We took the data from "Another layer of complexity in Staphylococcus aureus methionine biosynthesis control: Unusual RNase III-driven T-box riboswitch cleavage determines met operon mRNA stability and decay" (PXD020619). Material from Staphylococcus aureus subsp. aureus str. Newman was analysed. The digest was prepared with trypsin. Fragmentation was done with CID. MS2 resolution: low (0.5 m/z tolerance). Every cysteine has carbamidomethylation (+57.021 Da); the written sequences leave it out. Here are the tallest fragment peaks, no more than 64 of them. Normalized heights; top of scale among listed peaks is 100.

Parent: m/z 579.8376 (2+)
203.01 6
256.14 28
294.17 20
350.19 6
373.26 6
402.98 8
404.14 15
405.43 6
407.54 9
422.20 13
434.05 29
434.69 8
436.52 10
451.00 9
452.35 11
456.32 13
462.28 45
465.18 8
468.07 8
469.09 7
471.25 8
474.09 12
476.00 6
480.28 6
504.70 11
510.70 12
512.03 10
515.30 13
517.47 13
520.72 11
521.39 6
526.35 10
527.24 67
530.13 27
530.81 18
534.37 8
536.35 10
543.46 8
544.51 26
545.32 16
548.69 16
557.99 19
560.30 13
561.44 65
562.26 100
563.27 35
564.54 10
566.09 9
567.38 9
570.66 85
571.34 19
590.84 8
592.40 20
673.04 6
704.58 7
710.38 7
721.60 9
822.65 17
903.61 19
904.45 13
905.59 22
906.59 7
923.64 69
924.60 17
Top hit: VK(+8)TTEK(+8)AEAR(+10) (0.99)
Calculated mass: 1157.6615 Da
Mass error: -0.7 ppm
Backbone bonds with an ion: 6 of 9
Protein: Small ribosomal subunit protein bS20 (rpsT, A6QHC8)
Protein positions: 11-20
Organism: Staphylococcus aureus
Measured neutral mass: 1157.661 Da
Residues whose order the peaks leave open: V1-K2, A7-E8, A9-R10
Matched peaks: 256.14 is y2; 456.32 is y4; 462.28 is y8 2+; 521.39 is y9-H2O 2+; 567.38 is b5; 570.66 is precursor-H2O 2+; 592.40 is y5; 704.58 is y6-NH3; 721.60 is y6; 822.65 is y7; 903.61 is b8; 904.45 is b8 M+1; 905.59 is y8-H2O; 923.64 is y8; 924.60 is y8 M+1